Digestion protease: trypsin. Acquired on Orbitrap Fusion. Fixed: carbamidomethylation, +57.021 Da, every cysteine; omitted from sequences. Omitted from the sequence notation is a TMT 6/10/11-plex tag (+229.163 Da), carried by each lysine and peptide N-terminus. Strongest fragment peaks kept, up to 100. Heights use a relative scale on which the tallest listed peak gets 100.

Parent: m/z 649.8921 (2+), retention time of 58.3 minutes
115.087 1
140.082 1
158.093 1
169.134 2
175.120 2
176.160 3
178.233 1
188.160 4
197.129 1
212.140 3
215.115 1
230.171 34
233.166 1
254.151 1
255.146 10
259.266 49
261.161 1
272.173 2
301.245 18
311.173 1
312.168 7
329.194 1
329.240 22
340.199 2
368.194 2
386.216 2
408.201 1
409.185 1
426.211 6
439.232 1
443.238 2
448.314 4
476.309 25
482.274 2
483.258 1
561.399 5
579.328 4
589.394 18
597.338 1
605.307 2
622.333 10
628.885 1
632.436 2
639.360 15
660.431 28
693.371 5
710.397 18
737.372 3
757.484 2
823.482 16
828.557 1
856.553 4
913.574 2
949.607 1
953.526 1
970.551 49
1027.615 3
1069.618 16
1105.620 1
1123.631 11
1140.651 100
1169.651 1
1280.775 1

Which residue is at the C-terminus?
R, arginine.

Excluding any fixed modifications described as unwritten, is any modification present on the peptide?
Negative.

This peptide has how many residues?
Peptide length = 11 residues.

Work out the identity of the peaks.
158.09 y(1)-NH3, 169.13 int. PV-CO, 175.12 y(1), 197.13 int. PV, 230.17 cleaved tag, 233.17 int. FI-CO, 254.15 int. PVG, 255.15 y(2)-NH3, 261.16 int. FI, 272.17 y(2), 301.25 a(1), 311.17 int. PVGG, 312.17 y(3)-NH3, 329.19 y(3), 329.24 b(1), 368.19 int. PVGGG, 386.22 y(4), 426.21 y(5)-NH3, 443.24 y(5), 448.31 a(2), 476.31 b(2), 561.40 a(3), 589.39 b(3), 622.33 y(7)-NH3, 632.44 a(4), 639.36 y(7), 660.43 b(4), 693.37 y(8)-NH3, 710.40 y(8), 757.48 b(5), 823.48 y(9), 828.56 a(6), 856.55 b(6), 913.57 b(7), 953.53 y(10)-NH3, 970.55 y(10), 1027.62 b(9)

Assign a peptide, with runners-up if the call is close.
VFIAPVGGGPR
Conf.: confident, 99%
Not ruled out: none close

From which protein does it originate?
Uncharacterized protein YodI (yodI, O34654), residues 38 to 48.

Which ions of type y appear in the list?
y1, y2, y3, y4, y5, y7, y8, y9 and y10.

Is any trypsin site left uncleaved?
Missed sites: 0.